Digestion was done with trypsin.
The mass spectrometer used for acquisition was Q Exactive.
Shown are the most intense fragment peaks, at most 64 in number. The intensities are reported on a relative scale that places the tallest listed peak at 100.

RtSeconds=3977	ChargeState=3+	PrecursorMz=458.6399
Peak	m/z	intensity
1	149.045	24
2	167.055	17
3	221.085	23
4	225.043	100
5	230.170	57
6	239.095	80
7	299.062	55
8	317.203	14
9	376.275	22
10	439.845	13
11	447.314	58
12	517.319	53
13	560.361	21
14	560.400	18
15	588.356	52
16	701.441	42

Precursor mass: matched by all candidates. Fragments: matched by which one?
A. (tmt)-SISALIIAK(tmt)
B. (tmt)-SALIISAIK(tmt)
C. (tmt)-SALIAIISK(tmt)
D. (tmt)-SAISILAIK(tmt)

Final answer: A, (tmt)-SISALIIAK(tmt). Matched b and y ion counts: 7 for A, 3 for B, 2 for C and 5 for D.

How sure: confident, 99%
Matched peaks:
| m/z | ion |
|---|---|
| 230.170 | whole tag |
| 317.203 | b1 |
| 376.275 | y1 |
| 447.314 | y2 |
| 517.319 | b3 |
| 560.361 | a4 |
| 560.400 | y3 |
| 588.356 | b4 |
| 701.441 | b5 |